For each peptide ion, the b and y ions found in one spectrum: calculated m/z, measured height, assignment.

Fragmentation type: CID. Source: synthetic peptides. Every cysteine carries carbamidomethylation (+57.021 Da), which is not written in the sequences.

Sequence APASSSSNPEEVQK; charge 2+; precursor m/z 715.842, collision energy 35
240.134 <8> [b3+] 275.171 <6> [y2+] 327.166 <13> [b4+] 374.240 <17> [y3+] 414.198 <7> [b5+]
501.230 <4> [b6+] 503.282 <26> [y4+] 509.246 <1> [y9++] 552.762 <9> [y10++] 588.262 <12> [b7+]
596.278 <6> [y11++] 631.797 <14> [y12++] 632.325 <11> [y5+] 680.323 <84> [y13++] 702.305 <42> [b8+]
729.378 <100> [y6+] 799.358 <3> [b9+] 843.421 <36> [y7+] 928.401 <13> [b10+] 930.453 <49> [y8+]
1017.485 <53> [y9+] 1057.443 <26> [b11+] 1104.517 <49> [y10+] 1156.512 <32> [b12+] 1191.549 <44> [y11+]
1262.586 <30> [y12+] 1284.570 <20> [b13+]

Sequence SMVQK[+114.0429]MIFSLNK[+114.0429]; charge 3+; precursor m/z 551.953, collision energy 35
219.080 <13> [b2+] 244.645 <2> [y3++] 261.156 <16> [y1+] 288.161 <2> [y4++] 318.148 <11> [b3+]
361.695 <16> [y5++] 375.199 <25> [y2+] 410.196 <9> [b6++] 418.237 <6> [y6++] 446.207 <12> [b4+]
466.738 <50> [b7++] 483.758 <5> [y7++] 488.283 <19> [y3+] 540.272 <23> [b8++] 575.315 <36> [y4+]
583.788 <6> [b9++] 604.826 <7> [y8++] 640.331 <13> [b10++] 668.856 <25> [y9++] 688.345 <10> [b5+]
697.352 <12> [b11++] 718.390 <100> [y10++] 722.383 <80> [y5+] 783.910 <1> [y11++] 819.385 <18> [b6+]
835.467 <11> [y6+] 932.469 <13> [b7+] 966.508 <1> [y7+] 1079.538 <2> [b8+]

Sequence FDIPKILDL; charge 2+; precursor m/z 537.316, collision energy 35
247.129 <11> [y2+] 263.103 <19> [b2+] 360.213 <2> [y3+] 376.187 <26> [b3+] 406.268 <15> [y7++]
414.255 <2> [b7++] 463.781 <5> [y8++] 471.768 <29> [b8++] 473.297 <2> [y4+] 601.392 <3> [y5+]
698.445 <100> [y6+] 714.419 <4> [b6+] 811.529 <27> [y7+] 827.503 <20> [b7+] 926.556 <10> [y8+]
942.529 <14> [b8+]

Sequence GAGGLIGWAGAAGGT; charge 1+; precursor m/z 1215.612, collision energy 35
433.204 <1> [y6+] 469.277 <6> [b6+] 504.241 <8> [y7+] 526.298 <4> [b7+] 690.321 <14> [y8+]
712.378 <25> [b8+] 747.342 <51> [y9+] 783.415 <36> [b9+] 840.436 <12> [b10+] 860.426 <19> [y10+]
911.473 <52> [b11+] 973.510 <3> [y11+] 982.510 <100> [b12+] 1030.532 <5> [y12+] 1039.532 <44> [b13+]
1087.553 <19> [y13+] 1096.553 <56> [b14+] 1158.590 <2> [y14+]

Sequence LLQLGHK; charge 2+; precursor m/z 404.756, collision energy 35
147.113 <5> [y1+] 227.175 <31> [b2+] 284.172 <4> [y2+] 291.672 <7> [y5++] 341.193 <16> [y3+]
348.214 <20> [y6++] 355.234 <16> [b3+] 454.277 <28> [y4+] 468.318 <4> [b4+] 582.336 <100> [y5+]
662.398 <10> [b6+] 695.420 <12> [y6+]

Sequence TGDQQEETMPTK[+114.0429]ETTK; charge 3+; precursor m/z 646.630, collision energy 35
248.160 <1> [y2+] 274.103 <5> [b3+] 349.208 <3> [y3+] 360.698 <2> [y5++] 402.162 <5> [b4+]
459.748 <100> [y7++] 478.251 <5> [y4+] 525.268 <21> [y8++] 530.221 <4> [b5+] 575.792 <8> [y9++]
659.263 <3> [b6+] 704.835 <11> [y11++] 720.389 <7> [y5+] 768.864 <12> [y12++] 788.306 <8> [b7+]
821.436 <8> [y6+] 832.893 <6> [y13++] 845.865 <2> [b14++] 889.353 <23> [b8+] 890.407 <37> [y14++]
918.489 <91> [y7+] 1020.394 <13> [b9+] 1049.530 <4> [y8+] 1150.577 <1> [y9+]

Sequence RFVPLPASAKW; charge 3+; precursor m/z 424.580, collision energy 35
205.097 <2> [y1+] 250.653 <22> [b4++] 307.195 <8> [b5++] 330.179 <100> [y6++] 355.721 <6> [b6++]
391.240 <5> [b7++] 403.245 <10> [b3+] 404.229 <4> [y3+] 435.248 <2> [y8++] 491.261 <7> [y4+]
500.298 <1> [b4+] 534.322 <3> [b10++] 562.298 <5> [y5+] 613.382 <48> [b5+] 659.351 <20> [y6+]

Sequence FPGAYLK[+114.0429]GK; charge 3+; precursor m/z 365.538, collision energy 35
147.113 <3> [y1+] 204.134 <43> [y2+] 223.640 <8> [y3++] 245.128 <8> [b2+] 280.182 <14> [y4++]
302.150 <1> [b3+] 373.187 <8> [b4+] 397.232 <3> [y6++] 425.743 <22> [y7++] 446.272 <100> [y3+]
474.269 <32> [y8++] 474.751 <22> [b8++] 536.250 <61> [b5+] 559.356 <6> [y4+] 649.334 <13> [b6+]

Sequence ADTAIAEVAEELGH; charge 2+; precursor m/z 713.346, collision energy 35
213.098 <5> [y2+] 288.119 <4> [b3+] 326.182 <8> [y3+] 359.156 <10> [b4+] 442.211 <3> [y8++]
455.225 <21> [y4+] 472.240 <30> [b5+] 534.272 <2> [y10++] 543.277 <19> [b6+] 569.791 <4> [y11++]
584.267 <50> [y5+] 620.314 <12> [y12++] 655.305 <57> [y6+] 672.320 <20> [b7+] 677.828 <9> [y13++]
754.373 <36> [y7+] 771.388 <36> [b8+] 842.425 <44> [b9+] 883.416 <47> [y8+] 954.453 <100> [y9+]
971.468 <21> [b10+] 1067.537 <25> [y10+] 1100.511 <14> [b11+] 1138.574 <5> [y11+] 1213.595 <15> [b12+]
1239.622 <1> [y12+] 1270.616 <4> [b13+]

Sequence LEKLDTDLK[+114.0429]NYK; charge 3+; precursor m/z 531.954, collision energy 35
243.134 <14> [b2+] 300.174 <2> [b5++] 310.176 <10> [y2+] 333.682 <8> [y4++] 350.697 <2> [b6++]
371.229 <3> [b3+] 390.224 <55> [y5++] 408.211 <16> [b7++] 424.219 <39> [y3+] 447.738 <8> [y6++]
464.753 <11> [b8++] 484.313 <6> [b4+] 498.261 <70> [y7++] 555.775 <5> [y8++] 585.822 <19> [b9++]
599.340 <39> [b5+] 612.317 <12> [y9++] 642.843 <9> [b10++] 666.357 <49> [y4+] 676.364 <100> [y10++]
700.388 <6> [b6+] 724.375 <15> [b11++] 740.886 <81> [y11++] 779.441 <14> [y5+] 815.415 <37> [b7+]
894.468 <3> [y6+] 928.499 <8> [b8+] 995.516 <2> [y7+] 1110.543 <1> [y8+]